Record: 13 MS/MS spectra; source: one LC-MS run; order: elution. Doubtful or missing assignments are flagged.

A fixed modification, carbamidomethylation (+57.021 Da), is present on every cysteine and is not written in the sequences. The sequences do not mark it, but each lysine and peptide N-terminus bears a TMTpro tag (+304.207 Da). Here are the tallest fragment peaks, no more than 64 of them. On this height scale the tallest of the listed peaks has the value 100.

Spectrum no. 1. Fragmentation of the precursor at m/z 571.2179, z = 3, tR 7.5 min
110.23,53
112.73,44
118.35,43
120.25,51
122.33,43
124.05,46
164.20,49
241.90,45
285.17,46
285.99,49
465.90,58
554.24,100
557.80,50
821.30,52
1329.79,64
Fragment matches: no ion series assigned
Assignment: not identified

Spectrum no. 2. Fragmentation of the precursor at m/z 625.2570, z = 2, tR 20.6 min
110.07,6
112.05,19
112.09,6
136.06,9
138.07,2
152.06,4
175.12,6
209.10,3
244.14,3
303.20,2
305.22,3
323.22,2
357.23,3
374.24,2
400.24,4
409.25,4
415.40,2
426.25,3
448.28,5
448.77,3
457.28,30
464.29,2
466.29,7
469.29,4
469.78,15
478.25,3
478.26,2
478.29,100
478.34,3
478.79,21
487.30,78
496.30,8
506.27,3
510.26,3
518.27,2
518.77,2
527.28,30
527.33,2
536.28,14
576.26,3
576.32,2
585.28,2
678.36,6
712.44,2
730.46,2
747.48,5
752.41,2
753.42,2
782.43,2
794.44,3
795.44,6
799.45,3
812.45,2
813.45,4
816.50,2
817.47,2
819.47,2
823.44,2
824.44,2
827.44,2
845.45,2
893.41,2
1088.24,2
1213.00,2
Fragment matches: no ion series assigned
Assignment: no confident match

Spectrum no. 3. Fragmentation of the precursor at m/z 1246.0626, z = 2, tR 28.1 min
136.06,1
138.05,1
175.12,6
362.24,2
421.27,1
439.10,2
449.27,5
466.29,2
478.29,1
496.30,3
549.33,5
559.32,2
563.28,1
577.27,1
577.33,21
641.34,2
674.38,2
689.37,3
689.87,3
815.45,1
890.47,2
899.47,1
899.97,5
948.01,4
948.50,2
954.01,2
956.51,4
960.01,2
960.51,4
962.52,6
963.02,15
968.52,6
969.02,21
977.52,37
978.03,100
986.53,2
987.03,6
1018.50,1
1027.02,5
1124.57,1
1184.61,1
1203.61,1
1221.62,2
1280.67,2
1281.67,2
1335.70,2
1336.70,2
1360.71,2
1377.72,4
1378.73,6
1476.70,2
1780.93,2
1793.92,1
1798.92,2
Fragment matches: no ion series assigned
Assignment: no peptide assigned

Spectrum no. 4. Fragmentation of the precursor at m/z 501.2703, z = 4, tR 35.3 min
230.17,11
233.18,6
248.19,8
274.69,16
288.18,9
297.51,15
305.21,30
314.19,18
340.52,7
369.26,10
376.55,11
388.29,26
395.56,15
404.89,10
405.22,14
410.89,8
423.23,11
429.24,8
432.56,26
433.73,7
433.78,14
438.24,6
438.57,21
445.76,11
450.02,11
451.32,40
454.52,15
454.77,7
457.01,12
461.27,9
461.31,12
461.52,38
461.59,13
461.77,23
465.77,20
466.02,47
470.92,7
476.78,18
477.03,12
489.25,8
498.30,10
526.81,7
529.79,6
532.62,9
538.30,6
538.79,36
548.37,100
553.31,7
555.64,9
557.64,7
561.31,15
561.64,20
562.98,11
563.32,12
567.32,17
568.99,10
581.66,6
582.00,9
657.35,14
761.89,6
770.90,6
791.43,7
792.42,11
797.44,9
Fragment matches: no ion series assigned
Assignment: not identified

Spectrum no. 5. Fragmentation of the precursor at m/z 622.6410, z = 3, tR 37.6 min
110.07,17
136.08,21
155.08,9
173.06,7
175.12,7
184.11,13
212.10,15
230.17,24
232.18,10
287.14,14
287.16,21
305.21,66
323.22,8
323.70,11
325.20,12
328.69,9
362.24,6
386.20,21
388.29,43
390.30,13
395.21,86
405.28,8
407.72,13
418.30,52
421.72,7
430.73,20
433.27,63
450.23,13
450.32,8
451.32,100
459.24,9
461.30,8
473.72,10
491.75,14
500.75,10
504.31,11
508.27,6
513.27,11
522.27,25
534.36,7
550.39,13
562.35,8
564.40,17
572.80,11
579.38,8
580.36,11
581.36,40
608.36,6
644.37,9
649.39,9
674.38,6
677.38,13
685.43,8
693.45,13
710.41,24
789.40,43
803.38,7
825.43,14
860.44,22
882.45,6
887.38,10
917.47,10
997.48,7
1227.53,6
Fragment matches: 451.32 is y1 | 564.40 is y2 | 693.45 is y3 | 362.24 is b1 | 433.27 is b2 | 644.37 is b4 | 405.28 is a2 | 305.21 is tag ion
Assignment: GAPNNS[Phospho]CSEIK selected as M+1
Reliability: less likely
Also possible: LSS[Phospho]VAGCY[Phospho]LK (less likely); LS[Phospho]SVAGCY[Phospho]LK (less likely)

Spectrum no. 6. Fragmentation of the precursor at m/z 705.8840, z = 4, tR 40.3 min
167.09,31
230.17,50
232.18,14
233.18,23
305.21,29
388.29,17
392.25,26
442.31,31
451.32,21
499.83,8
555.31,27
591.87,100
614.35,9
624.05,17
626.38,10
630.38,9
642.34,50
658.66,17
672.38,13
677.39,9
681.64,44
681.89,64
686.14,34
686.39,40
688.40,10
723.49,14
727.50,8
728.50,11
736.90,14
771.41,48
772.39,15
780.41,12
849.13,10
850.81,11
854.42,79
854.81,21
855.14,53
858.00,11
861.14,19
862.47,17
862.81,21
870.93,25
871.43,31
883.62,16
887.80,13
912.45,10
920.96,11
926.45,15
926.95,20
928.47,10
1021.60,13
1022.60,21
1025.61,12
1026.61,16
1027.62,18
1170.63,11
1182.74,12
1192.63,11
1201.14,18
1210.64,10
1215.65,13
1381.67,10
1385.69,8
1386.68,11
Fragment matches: no ion series assigned
Assignment: unidentified

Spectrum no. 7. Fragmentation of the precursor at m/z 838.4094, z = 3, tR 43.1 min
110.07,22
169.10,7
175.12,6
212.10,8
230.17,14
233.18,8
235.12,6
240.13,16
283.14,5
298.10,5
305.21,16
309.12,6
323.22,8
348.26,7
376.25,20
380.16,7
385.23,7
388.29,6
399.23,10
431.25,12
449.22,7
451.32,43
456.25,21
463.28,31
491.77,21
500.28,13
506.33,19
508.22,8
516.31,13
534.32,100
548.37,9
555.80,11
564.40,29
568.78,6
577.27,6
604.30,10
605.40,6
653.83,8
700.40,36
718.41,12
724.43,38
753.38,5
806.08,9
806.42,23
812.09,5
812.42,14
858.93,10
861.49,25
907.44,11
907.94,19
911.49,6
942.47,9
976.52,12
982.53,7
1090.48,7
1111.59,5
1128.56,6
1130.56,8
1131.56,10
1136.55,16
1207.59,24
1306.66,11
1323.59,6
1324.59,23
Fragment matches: no ion series assigned
Assignment: no reliable match

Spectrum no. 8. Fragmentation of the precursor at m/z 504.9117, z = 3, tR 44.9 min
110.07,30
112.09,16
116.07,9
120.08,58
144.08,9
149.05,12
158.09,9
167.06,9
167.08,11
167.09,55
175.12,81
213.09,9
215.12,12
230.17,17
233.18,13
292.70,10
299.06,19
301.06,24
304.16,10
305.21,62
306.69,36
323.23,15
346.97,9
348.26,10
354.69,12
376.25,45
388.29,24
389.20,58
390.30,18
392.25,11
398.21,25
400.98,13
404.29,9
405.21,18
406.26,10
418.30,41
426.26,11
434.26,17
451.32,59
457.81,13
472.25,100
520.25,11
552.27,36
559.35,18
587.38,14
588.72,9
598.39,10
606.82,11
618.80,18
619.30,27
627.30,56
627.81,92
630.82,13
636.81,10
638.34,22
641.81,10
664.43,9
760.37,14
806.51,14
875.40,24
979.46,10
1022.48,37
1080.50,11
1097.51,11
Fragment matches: 175.12 is y1 | 304.16 is y2 | 405.21 is y3 | 552.27 is y4 | 354.69 is y5^2+ | 376.25 is b1 | 638.34 is b3 | 158.09 is y1-17 | 389.20 is y6-98^2+ | 520.25 is y8-98^2+ | 348.26 is a1 | 472.25 is prec-98^3+ | 112.09 is immonium R-17 | 120.08 is immonium F | 305.21 is tag ion
Assignment: AFDS[Phospho]RFTER
Reliability: highly likely
Also possible: -

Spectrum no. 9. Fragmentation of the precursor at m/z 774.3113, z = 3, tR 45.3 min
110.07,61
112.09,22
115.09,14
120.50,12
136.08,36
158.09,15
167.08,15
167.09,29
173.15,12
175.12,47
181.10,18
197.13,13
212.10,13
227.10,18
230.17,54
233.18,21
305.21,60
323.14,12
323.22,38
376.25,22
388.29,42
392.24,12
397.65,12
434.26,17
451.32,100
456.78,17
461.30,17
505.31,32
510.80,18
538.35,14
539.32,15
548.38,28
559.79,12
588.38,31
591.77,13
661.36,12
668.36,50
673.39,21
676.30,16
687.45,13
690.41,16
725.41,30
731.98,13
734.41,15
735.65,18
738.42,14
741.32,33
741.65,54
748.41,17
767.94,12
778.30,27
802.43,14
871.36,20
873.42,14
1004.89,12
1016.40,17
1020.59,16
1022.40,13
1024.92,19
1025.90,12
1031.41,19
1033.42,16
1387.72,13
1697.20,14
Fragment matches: no ion series assigned
Assignment: not identified

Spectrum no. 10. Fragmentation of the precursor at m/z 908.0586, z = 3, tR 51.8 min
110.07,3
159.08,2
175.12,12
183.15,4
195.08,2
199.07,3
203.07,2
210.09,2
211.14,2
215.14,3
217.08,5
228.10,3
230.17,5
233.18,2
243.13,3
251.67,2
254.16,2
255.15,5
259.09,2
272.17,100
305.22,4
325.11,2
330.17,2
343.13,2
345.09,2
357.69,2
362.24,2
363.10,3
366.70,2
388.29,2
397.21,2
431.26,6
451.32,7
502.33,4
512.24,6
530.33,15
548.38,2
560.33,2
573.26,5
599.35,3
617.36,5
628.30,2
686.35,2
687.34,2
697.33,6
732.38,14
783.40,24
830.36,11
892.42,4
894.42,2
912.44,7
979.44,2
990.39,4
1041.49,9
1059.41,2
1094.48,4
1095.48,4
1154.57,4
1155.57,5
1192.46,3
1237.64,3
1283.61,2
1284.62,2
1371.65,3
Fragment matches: no ion series assigned
Assignment: not identified

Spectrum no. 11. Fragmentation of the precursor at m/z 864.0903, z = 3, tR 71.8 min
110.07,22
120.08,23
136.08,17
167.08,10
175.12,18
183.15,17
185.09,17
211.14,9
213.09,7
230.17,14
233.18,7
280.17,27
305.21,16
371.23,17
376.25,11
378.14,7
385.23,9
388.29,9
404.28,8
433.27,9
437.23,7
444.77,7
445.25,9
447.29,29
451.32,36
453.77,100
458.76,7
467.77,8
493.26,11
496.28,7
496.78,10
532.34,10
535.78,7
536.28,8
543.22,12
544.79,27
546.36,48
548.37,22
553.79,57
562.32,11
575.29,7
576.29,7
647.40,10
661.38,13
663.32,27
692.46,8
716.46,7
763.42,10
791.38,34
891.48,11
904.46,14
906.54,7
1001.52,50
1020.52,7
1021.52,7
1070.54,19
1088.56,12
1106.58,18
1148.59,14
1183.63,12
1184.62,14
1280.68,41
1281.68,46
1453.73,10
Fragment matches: no ion series assigned
Assignment: not identified

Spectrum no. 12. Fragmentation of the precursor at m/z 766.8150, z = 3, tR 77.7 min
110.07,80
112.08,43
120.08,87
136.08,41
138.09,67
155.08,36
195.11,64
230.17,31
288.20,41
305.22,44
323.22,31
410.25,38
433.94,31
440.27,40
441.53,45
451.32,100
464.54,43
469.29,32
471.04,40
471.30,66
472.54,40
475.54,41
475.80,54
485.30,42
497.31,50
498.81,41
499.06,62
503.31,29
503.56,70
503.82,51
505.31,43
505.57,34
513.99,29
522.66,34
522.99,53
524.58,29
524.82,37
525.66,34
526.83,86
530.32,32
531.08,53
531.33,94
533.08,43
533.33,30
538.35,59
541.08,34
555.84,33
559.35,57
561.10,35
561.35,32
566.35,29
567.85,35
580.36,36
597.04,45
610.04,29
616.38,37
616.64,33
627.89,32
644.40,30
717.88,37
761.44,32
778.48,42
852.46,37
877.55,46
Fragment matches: no ion series assigned
Assignment: unknown

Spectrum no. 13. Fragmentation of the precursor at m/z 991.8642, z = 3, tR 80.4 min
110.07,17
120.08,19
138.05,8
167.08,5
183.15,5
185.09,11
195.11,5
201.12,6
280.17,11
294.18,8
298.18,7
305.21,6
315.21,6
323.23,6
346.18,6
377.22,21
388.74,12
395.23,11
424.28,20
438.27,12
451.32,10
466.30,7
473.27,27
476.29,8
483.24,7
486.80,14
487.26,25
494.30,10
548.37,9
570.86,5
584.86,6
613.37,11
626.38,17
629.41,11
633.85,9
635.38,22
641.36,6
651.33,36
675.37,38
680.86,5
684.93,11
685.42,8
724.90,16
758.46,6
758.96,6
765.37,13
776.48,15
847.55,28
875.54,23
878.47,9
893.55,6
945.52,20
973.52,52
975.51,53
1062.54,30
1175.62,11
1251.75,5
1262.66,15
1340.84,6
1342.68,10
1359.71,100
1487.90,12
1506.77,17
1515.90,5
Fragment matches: no ion series assigned
Assignment: unassigned

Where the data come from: The sample was sourced from Homo sapiens. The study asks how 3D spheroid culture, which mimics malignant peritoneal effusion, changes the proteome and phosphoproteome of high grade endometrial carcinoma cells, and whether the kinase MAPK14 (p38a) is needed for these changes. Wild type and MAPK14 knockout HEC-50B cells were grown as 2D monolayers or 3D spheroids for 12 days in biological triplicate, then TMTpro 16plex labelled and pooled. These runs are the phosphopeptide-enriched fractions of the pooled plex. CSK lysis, reduction/alkylation, LysC/trypsin digestion, TMTpro 16plex labelling, pooling, high pH reversed-phase fractionation, Fe-NTA phosphopeptide enrichment; nanoLC on Aurora C18, 100 min gradient, Orbitrap Exploris 480 turboTMTpro, HCD. Sample details: strain: HEC-50B; material: cells; time: 12 days culture; extract: phosphopeptides (Fe-NTA enrichment); mixed conditions: wild type and MAPK14 knockout, 2D monolayer and 3D spheroid; fraction: 1. Digest: trypsin. Spectra from Orbitrap Exploris 480, fragmentation method HCD.